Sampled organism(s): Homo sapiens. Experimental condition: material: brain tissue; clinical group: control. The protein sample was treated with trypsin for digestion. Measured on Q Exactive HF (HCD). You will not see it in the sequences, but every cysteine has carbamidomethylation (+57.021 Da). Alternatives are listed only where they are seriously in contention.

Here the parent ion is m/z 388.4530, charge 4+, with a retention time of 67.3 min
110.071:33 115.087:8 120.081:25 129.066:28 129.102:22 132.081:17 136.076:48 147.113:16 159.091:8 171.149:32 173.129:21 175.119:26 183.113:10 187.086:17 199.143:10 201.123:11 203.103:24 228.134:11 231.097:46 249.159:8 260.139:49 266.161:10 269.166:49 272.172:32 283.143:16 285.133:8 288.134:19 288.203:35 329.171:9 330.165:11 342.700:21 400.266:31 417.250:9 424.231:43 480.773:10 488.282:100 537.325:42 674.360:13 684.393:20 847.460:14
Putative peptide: TEVSSSIYFHKPR
How sure: 0.90
Modified residues: none | Formula: C70H107N19O21 | Monoisotopic mass: 1549.7889 Da | Precursor mass error: -3.9 ppm | Bond coverage: 9 of 12 | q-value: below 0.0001 | From protein: G-protein coupled receptor 37-like 1 (GPR37L1, O60883) | Protein positions: 457-469 | Observed mass: 1549.783 Da | Order not fixed by the main ion series: T1-E2
Marked peaks:
110.071	immonium H
120.081	immonium F
136.076	immonium Y
173.129	internal SI-CO
175.119	y1
183.113	internal SI-H2O
201.123	internal SI
203.103	a2
231.097	b2
266.161	internal HK
269.166	y4++
272.172	y2
285.133	internal FH
330.165	b3
342.700	y5++
400.266	y3
424.231	y6++
480.773	y7++
537.325	y4
684.393	y5
847.460	y6